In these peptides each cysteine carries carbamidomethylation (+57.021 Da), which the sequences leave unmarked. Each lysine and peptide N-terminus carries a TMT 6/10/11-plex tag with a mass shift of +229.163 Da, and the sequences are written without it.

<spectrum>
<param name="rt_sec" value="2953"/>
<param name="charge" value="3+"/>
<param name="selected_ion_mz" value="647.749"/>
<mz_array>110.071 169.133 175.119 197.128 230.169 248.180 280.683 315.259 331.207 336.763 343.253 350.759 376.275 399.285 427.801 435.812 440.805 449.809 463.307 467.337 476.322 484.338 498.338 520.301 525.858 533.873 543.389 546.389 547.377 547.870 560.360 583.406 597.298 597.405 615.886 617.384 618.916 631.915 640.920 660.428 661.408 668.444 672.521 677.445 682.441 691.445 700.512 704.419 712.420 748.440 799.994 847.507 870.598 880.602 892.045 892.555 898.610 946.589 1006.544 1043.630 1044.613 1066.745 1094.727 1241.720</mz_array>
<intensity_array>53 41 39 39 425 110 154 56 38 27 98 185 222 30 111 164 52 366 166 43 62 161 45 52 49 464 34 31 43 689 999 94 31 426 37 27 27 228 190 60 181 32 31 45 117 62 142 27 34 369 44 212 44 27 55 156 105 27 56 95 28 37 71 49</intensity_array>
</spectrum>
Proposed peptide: IKPTPVVSTPSK, very high
Modifications: only the fixed ones | Chemical formula: C81[13C]12H160N17[15N]3O23 | Bond coverage: 11 of 11 | Measured neutral mass: 1940.225 Da | Order taken from the database: none
Fragment annotation:
- internal PV-CO, 169.13
- internal PV, 197.13
- intact tag, 230.17
- y(3)^2, 280.68
- a(1), 315.26
- y(4)^2, 331.21
- b(1), 343.25
- b(2)^2, 350.76
- y(1), 376.28
- b(3)^2, 399.29
- b(4)-H2O^2, 440.81
- b(4)^2, 449.81
- y(2), 463.31
- b(5)^2, 498.34
- b(6)^2, 547.87
- y(3), 560.36
- b(7)^2, 597.41
- b(8)-H2O^2, 631.92
- b(8)^2, 640.92
- y(4), 661.41
- a(2), 672.52
- b(9)-H2O^2, 682.44
- b(9)^2, 691.45
- b(2), 700.51
- y(5), 748.44
- y(11)^2, 799.99
- y(6), 847.51
- b(4)-H2O, 880.60
- b(4), 898.61
- y(8), 1043.63
- a(6), 1066.75
- b(6), 1094.73
- y(10), 1241.72

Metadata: Species in the dataset: Homo sapiens and Mus musculus. The sample: method: TMT isobaric labelling, high pH reversed-phase fractionation, nanoLC-MS/MS DDA; fraction: fraction 7. The sample was digested using trypsin. MS/MS fragmentation: HCD.